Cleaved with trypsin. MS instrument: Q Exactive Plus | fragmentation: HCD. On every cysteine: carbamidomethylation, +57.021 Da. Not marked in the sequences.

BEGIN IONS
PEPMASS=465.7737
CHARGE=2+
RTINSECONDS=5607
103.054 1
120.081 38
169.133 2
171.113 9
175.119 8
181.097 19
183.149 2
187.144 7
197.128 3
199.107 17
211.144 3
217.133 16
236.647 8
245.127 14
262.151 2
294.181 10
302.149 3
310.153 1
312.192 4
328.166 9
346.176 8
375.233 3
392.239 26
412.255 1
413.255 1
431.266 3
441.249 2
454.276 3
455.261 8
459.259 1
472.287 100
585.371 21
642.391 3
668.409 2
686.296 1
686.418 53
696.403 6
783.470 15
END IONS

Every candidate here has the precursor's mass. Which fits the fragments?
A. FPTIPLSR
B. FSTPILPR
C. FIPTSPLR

Final answer: A, FPTIPLSR.

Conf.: very high, 99%
Fragment annotation: imm. F (120.081), internal-PT-28 (171.113), y1 (175.119), internal-PT-18 (181.097), internal-IP-28 (183.149), internal-PT (199.107), internal-IP (211.144), a2 (217.133), y4(2+) (236.647), b2 (245.127), y2 (262.151), internal-PTI-18 (294.181), internal-PTI (312.192), b3-18 (328.166), b3 (346.176), y3 (375.233), y7(2+) (392.239), a4 (431.266), b4-18 (441.249), y4-18 (454.276), y4-17 (455.261), b4 (459.259), y4 (472.287), y5 (585.371), y6-18 (668.409), y6 (686.418), y7 (783.470)